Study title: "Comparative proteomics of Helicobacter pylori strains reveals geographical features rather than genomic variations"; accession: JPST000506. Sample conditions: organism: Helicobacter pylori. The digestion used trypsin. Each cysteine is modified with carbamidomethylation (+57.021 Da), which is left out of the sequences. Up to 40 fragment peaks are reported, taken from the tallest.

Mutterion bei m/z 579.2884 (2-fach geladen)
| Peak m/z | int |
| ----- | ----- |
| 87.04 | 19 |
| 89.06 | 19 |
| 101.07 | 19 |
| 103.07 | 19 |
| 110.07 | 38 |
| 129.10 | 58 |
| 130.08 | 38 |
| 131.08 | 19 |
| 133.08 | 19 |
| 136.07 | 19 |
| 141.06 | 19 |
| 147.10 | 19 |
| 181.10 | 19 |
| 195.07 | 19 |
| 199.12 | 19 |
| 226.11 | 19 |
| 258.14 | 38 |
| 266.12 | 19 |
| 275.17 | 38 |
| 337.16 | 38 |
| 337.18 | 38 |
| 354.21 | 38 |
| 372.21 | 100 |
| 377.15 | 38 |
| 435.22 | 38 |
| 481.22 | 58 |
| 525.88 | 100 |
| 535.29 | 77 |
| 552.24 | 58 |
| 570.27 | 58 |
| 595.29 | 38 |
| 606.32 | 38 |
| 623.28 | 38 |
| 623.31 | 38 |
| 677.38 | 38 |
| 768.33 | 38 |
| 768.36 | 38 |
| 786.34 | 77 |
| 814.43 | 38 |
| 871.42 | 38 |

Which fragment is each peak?
275.17 y_2 +QK; 535.29 y_4 +YP; 606.32 y_5 +A; 677.38 y_6 +A; 814.43 y_7 +H; 871.42 y_8 +G; 481.22 b_5; 552.24 b_6 +A; 623.28 b_7 +A; 786.34 b_8 +Y; 129.10 y_1-H2O; 130.08 y_1-NH3; 258.14 y_2-NH3; 354.21 y_3-H2O; 768.33 b_8-H2O; 131.08 a_2; 595.29 a_7; 570.27 p-H2O++; 266.12 internal-GHA; 337.16 internal-GHAA; 110.07 H immonium

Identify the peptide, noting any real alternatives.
{"GTQGHAAYPQK": "near certain, 99%"}

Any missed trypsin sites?
No, none.

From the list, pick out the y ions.
y2, y4, y5, y6, y7 and y8.